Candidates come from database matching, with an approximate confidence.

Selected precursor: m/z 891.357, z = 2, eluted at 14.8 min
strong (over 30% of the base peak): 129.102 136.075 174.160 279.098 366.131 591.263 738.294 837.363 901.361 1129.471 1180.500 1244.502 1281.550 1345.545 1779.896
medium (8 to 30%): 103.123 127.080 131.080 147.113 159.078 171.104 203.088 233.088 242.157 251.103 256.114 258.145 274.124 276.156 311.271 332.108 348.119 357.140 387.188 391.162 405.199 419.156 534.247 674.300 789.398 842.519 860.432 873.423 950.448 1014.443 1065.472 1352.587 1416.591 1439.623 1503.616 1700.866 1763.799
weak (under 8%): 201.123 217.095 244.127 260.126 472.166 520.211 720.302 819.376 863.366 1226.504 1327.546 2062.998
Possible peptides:
1. YDSATDDLYM[Oxidation]GEEEK (confidence 99%)
Formula: C74H108N16O33S | Theoretical neutral mass: 1780.6985 Da | Explained intensity: 71% | Bond coverage: 13 of 14 | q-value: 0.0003
Matched peaks:
* 147.113 = y1+
* 276.156 = y2+
* 405.199 = y3+
* 534.247 = y4+
* 591.263 = y5+
* 738.294 = y6+
* 901.361 = y7+
* 1014.443 = y8+
* 1129.471 = y9+
* 1244.502 = y10+
* 1345.545 = y11+
* 1416.591 = y12+
* 1503.616 = y13+
* 279.098 = b2+
* 366.131 = b3+
* 129.102 = y1-H2O+
* 258.145 = y2-H2O+
* 387.188 = y3-H2O+
* 674.300 = y6-CH4SO+
* 837.363 = y7-CH4SO+
* 950.448 = y8-CH4SO+
* 1065.472 = y9-CH4SO+
* 1180.500 = y10-CH4SO+
* 1281.550 = y11-CH4SO+
* 1327.546 = y11-H2O+
* 1352.587 = y12-CH4SO+
* 1439.623 = y13-CH4SO+
* 348.119 = b3-H2O+
* 419.156 = b4-H2O+
* 520.211 = b5-H2O+
* 251.103 = a2+
* 131.080 = SA-CO internal
* 159.078 = SA internal
* 260.126 = SAT internal
* 332.108 = TDD internal
* 136.075 = immonium Y

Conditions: Proteolysis: trypsin.